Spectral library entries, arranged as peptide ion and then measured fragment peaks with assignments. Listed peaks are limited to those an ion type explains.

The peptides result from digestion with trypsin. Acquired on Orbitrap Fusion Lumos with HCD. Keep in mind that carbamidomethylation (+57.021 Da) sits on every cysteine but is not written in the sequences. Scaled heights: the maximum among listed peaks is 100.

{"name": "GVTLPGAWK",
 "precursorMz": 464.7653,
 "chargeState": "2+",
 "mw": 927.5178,
 "data": [[129.102,81,"a_2"],[130.086,6,"y_1-NH3"],[147.113,12,"y_1"],[155.082,7,"int. PG"],[157.097,14,"b_2"],[159.091,8,"W immonium"],[187.143,15,"int. TL-CO"],[197.128,6,"int. TL-H2O"],[215.138,9,"int. TL"],[226.118,8,"int. PGA"],[240.134,21,"b_3-H2O"],[258.144,19,"b_3"],[279.654,7,"y_5 2+"],[333.192,6,"y_2"],[353.216,7,"b_4-H2O"],[412.197,11,"int. PGAW"],[558.302,100,"y_5"],[671.387,14,"y_6"],[772.433,37,"y_7"]]}
Reliability: confident, 99%

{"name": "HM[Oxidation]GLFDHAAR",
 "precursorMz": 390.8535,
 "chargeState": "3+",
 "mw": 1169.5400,
 "data": [[110.071,100,"H immonium"],[120.080,89,"F immonium"],[158.092,10,"y_1-NH3"],[175.118,37,"y_1"],[221.102,17,"b_2-CH4SO"],[227.629,27,"y_4 2+"],[246.155,21,"y_2"],[285.142,14,"y_5 2+"],[317.192,46,"y_3"],[358.676,14,"y_6 2+"],[369.520,24,"precursor-CH4SO 3+"],[443.730,11,"y_8 2+"],[454.251,32,"y_4"],[455.203,7,"b_4"],[569.278,19,"y_5"],[653.303,14,"b_6-CH4SO"],[716.345,18,"y_6"]]}
Reliability: confident, 99%